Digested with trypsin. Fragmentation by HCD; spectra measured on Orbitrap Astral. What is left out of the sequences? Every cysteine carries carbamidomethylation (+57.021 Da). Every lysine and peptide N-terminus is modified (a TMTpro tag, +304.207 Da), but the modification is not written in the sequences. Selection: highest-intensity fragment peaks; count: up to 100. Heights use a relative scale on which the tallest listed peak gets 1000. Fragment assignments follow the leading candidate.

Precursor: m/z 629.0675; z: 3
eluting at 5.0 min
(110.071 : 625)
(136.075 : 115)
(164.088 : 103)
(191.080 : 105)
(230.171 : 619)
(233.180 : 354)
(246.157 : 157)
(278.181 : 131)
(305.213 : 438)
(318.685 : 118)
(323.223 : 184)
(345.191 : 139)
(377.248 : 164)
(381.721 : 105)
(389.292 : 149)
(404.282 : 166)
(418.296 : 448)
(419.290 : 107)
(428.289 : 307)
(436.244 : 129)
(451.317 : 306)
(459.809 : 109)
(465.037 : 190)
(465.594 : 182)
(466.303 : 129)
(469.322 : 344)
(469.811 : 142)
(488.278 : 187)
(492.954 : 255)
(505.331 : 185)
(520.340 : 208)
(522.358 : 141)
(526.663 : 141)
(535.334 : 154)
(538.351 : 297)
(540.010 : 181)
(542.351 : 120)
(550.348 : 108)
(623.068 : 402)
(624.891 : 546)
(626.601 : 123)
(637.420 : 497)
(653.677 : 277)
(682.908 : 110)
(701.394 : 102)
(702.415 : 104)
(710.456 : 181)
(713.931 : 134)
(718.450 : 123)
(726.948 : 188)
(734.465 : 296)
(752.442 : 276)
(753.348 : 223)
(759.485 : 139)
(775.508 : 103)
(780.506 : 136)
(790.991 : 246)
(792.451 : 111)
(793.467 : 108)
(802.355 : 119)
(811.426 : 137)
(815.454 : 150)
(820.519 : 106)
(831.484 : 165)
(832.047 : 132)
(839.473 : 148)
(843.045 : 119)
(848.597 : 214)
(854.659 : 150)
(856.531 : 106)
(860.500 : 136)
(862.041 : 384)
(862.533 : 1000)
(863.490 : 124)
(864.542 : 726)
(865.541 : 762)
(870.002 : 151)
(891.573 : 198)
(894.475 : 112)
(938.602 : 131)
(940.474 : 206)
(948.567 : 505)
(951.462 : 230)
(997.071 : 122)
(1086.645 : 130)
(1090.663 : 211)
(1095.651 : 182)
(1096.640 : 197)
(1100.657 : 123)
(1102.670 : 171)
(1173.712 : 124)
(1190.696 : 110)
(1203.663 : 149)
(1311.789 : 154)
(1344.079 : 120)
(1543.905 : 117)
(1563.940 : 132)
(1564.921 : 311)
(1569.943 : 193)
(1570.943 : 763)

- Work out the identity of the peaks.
  451.32 = y1; 538.35 = y2; 637.42 = y3; 752.44 = y4; 948.57 = y6; 734.47 = y8^2; 418.30 = b1; 505.33 = b2; 469.32 = b3^2; 624.89 = b6^2; 520.34 = y2-H2O; 623.07 = p-H2O^3; 305.21 = whole tag

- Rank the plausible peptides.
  {"LSKPVDVSK": "confident, 99%"}

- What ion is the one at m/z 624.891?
  Peak m/z 624.891 -> b6^2: the first 6 residues (LSKPVD), charge 2+.

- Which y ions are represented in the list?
  y1, y2, y3, y4, y6 and y8.

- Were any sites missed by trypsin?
  No missed cleavages.

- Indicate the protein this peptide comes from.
  Phosphoserine aminotransferase (PSAT1, Q9Y617), residues 182 to 190.